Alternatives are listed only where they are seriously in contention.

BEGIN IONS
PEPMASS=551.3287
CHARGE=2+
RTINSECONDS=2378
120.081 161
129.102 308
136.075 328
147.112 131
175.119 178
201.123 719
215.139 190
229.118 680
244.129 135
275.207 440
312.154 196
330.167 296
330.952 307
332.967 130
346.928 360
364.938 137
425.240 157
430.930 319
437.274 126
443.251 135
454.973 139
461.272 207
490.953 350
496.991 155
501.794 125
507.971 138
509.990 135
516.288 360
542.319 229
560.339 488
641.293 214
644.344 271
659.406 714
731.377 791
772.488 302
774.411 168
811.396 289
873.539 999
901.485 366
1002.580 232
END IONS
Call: VETLVVADKK - 99%
Modified residues: none; Precursor error: -1.2 ppm; Bonds covered: 8 of 9; Protein: A disintegrin and metalloproteinase with thrombospondin motifs 18 (ADAMTS18, Q8TE60); Taxon: Homo sapiens; Precursor neutral mass: 1100.643 Da; Residues the ladder does not order: A7-D8
Marked peaks: 873.539: y8+, 201.123: a2+, 659.406: y6+, 229.118: b2+, 560.339: y5+, 275.207: y2+, 129.102: y1-H2O+, 772.488: y7+, 330.167: b3+, 1002.580: y9+, 542.319: b5+, 461.272: y4+, 312.154: b3-H2O+, 215.139: internal-TL, 425.240: b4-H2O+, 443.251: b4+, 244.129: internal-DK, 147.112: y1+, 437.274: y8++, 501.794: y9++

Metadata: The sample is from Homo sapiens. The experiment used HCD for fragmentation.